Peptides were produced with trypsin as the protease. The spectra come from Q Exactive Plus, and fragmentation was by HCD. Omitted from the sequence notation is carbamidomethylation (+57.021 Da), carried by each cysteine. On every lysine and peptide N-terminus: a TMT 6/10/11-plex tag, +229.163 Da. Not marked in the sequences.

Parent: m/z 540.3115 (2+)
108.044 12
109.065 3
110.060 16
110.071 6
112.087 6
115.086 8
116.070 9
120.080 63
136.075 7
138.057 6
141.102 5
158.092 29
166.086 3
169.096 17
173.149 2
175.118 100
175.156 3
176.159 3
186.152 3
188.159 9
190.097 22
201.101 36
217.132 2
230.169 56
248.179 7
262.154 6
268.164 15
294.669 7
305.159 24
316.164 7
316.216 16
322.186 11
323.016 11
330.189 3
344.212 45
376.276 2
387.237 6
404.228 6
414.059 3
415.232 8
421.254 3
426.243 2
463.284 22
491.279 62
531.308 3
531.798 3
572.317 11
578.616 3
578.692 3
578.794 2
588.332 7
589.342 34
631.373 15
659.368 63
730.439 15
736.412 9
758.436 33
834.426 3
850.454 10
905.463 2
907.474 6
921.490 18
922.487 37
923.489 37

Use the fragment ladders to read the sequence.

Since the precursor at m/z 540.3115 has charge 2+, its neutral mass is 1078.608 Da.

y ladder as read from the C-terminus, with water plus a proton (19.018) as the base:
y1 175.118: +156.100 = R
y2 322.186: +147.068 = F
y3 421.254: +99.068 = V
y5 589.342: +168.088 = possibly A + P (order not shown)
y6 736.412: +147.070 = F
The whole peptide (MH+) lies 343.20 above the last y ion, matching N with the terminal +229.16

From the N-terminus, the b series, with one proton (1.007) as its origin:
b1 344.212: +343.205 = N with the terminal +229.16
b2 491.279: +147.067 = F
b3 588.332: +97.053 = P
b4 659.368: +71.036 = A
b5 758.436: +99.068 = V
From the last b ion to the whole peptide (MH+, less water): 303.17 = possibly F + R (order not shown)

Peptide matched to the spectrum: NFPAVFR, computed mass 1078.613 Da.

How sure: 99%
Peak annotations:
112.087,immonium R-NH3
120.080,immonium F
141.102,internal PA-CO
158.092,y1-NH3
169.096,internal PA
175.118,y1
230.169,cleaved tag
268.164,internal PAV
305.159,y2-NH3
316.164,internal FPA
316.216,a1
322.186,y2
344.212,b1
404.228,y3-NH3
415.232,internal FPAV
421.254,y3
463.284,a2
491.279,b2
531.308,p-H2O(2+)
531.798,p-NH3(2+)
572.317,y5-NH3
588.332,b3
589.342,y5
631.373,a4
659.368,b4
730.439,a5
736.412,y6
758.436,b5